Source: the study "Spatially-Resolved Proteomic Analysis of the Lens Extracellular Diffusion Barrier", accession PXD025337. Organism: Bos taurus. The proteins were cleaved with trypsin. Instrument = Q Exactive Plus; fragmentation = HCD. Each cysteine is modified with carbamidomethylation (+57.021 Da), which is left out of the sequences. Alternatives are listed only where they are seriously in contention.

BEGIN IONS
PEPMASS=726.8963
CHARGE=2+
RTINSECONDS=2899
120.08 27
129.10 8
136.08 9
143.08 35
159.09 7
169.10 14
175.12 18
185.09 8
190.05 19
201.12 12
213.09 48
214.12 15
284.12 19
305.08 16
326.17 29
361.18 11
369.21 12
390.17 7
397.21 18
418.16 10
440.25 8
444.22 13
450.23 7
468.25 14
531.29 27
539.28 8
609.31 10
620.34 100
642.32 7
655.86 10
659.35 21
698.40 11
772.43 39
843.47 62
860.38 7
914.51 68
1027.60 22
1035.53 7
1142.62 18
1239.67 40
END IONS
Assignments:
| m/z | ion |
|---|---|
| 175.12 | y1 |
| 361.18 | y3 |
| 531.29 | y5 |
| 659.35 | y6 |
| 772.43 | y7 |
| 843.47 | y8 |
| 914.51 | y9 |
| 1027.60 | y10 |
| 1142.62 | y11 |
| 1239.67 | y12 |
| 620.34 | y12(2+) |
| 655.86 | y13(2+) |
| 143.08 | b2 |
| 214.12 | b3 |
| 539.28 | b6 |
| 642.32 | y6-17 |
| 169.10 | internal AP |
| 185.09 | internal PN(deam)-28 |
| 213.09 | internal PN(deam) |
| 326.17 | internal PN(deam)L |
| 397.21 | internal APN(deam)L |
| 468.25 | internal PN(deam)LAA |
First choice: AAAPN(deam)LAALQGLGER (99%)
PTMs: deamidation on N5 | Error: +3.3 ppm | Explained intensity: 75% | Protein: Filensin (BFSP1, Q06002) | Location: 35-49 | Species: Bos taurus | Precursor neutral mass: 1451.778 Da | Order not shown by the fragments: G11-L12, G13-E14